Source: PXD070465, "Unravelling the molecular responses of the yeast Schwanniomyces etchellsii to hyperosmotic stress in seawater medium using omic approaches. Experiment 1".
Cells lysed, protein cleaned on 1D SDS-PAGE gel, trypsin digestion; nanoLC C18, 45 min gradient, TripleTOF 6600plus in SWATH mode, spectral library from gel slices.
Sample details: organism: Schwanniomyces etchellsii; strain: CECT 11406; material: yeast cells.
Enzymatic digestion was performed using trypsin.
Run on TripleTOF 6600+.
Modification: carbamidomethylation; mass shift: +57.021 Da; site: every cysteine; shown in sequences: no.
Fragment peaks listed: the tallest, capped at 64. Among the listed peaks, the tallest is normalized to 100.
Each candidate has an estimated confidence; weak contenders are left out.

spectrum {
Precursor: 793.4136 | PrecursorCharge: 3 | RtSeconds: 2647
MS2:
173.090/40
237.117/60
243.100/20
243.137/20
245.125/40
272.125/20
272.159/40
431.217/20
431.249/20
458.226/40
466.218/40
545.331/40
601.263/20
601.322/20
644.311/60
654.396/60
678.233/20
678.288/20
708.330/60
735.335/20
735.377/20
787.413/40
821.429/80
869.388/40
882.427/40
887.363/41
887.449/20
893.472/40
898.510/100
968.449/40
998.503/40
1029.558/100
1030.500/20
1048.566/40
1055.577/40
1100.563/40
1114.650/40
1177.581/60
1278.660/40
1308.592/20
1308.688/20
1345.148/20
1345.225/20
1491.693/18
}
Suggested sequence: RIAAELPFMATENIIMAMVEK (probable, 90%)
PTMs: none; Elemental formula: C105H176N26O30S3; Precursor mass error: -0.8 ppm; Backbone bonds with an ion: 8 of 20; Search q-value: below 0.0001
Marked peaks: [(708.33, "y(6)"), (821.43, "y(7)"), (1048.57, "y(9)"), (1177.58, "y(10)"), (1278.66, "y(11)"), (654.40, "b(6)"), (898.51, "b(8)"), (1029.56, "b(9)"), (601.32, "b(11)++"), (245.13, "y(4)-NH3++"), (787.41, "p-H2O+++"), (272.13, "AAE internal"), (458.23, "TENI internal")]